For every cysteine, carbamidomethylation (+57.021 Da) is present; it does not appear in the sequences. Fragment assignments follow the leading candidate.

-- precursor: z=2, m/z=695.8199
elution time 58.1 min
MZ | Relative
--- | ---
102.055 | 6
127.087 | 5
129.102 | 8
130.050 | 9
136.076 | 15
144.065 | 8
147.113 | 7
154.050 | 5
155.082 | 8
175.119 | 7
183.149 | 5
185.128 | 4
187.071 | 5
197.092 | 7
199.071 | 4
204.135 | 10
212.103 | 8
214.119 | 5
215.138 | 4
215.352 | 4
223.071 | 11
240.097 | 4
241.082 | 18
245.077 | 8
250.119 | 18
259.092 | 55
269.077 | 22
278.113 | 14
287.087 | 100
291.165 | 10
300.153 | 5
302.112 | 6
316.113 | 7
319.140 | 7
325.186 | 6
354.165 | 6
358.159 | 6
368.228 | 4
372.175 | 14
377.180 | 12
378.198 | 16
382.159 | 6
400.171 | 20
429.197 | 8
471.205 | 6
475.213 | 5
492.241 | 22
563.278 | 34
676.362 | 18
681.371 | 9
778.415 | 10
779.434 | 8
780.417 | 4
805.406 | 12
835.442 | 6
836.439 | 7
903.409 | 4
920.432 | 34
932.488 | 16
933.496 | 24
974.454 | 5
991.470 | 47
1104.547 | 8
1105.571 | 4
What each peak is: {"102.055": "imm. E", "129.102": "y_1-18", "130.050": "a_1", "147.113": "y_1", "185.128": "LA internal", "187.071": "AD internal", "204.135": "y_2", "245.077": "DE internal", "259.092": "a_2", "269.077": "b_2-18", "287.087": "b_2", "291.165": "y_3", "300.153": "LAD internal", "316.113": "ADE internal", "358.159": "DEI internal", "372.175": "a_3", "378.198": "y_4", "382.159": "b_3-18", "400.171": "b_3", "429.197": "ELAD internal", "471.205": "b_4", "475.213": "y_5-17", "492.241": "y_5", "563.278": "y_6", "676.362": "y_7", "805.406": "y_8", "903.409": "y_9-17", "920.432": "y_9", "991.470": "y_10", "1104.547": "y_11"}
Candidates:
1. [Acetyl]-DELADEIANSSGK, 75%
2. anything else, 25%

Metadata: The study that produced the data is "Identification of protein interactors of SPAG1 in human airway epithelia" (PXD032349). The analysed material came from Homo sapiens. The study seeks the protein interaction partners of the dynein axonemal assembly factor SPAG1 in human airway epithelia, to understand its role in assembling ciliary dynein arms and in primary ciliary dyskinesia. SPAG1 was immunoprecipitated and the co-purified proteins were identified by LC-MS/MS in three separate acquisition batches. Digested with trypsin. The mass spectrometer used was Q Exactive HF, with HCD as the fragmentation method.